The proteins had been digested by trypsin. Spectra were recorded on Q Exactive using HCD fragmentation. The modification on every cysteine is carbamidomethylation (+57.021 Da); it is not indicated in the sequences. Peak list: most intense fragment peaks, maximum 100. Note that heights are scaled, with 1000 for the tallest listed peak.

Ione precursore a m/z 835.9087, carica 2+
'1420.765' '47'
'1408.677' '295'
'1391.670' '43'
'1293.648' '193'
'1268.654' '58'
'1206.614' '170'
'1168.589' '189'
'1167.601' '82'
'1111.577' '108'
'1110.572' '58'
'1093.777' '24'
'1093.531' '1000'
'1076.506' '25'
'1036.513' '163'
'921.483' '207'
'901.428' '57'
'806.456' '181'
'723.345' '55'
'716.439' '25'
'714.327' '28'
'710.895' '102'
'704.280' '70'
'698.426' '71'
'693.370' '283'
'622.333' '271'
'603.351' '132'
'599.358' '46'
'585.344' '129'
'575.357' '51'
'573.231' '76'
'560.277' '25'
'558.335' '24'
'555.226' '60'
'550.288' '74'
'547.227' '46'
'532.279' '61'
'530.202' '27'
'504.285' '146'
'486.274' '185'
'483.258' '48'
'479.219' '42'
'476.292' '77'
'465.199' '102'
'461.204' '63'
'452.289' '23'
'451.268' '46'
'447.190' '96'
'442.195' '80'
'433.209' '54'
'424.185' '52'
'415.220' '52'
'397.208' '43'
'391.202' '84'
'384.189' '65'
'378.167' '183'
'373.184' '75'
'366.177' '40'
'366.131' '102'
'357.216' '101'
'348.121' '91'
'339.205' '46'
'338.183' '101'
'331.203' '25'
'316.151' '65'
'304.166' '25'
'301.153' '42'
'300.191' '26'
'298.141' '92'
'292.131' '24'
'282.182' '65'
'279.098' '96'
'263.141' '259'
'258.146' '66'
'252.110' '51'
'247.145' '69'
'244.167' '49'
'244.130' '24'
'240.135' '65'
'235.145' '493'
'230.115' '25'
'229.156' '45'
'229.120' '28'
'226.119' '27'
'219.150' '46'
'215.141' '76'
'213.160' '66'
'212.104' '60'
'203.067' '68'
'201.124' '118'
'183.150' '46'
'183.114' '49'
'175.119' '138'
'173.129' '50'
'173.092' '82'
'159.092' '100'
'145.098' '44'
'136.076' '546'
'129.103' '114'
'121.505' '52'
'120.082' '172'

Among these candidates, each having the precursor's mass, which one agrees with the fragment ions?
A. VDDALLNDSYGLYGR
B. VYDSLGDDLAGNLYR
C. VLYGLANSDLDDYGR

The peptide is VYDSLGDDLAGNLYR (B).

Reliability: high, 99%
Annotation:
- 136.076: Imm-Y
- 173.129: internal-SL-CO
- 175.119: y(1)
- 183.114: internal-SL-H2O
- 201.124: internal-SL
- 203.067: internal-DS
- 229.120: internal-DL
- 235.145: a(2)
- 240.135: internal-SLG-H2O
- 258.146: internal-SLG
- 263.141: b(2)
- 279.098: internal-YD
- 298.141: internal-DSL-H2O
- 316.151: internal-DSL
- 338.183: y(2)
- 348.121: internal-YDS-H2O
- 366.131: internal-YDS
- 378.167: b(3)
- 391.202: internal-NLY
- 447.190: b(4)-H2O
- 451.268: y(3)
- 465.199: b(4)
- 479.219: internal-YDSL
- 560.277: b(5)-H2O
- 622.333: y(5)
- 693.370: y(6)
- 806.456: y(7)
- 921.483: y(8)
- 1036.513: y(9)
- 1076.506: y(10)-NH3
- 1093.531: y(10)
- 1206.614: y(11)
- 1293.648: y(12)
- 1408.677: y(13)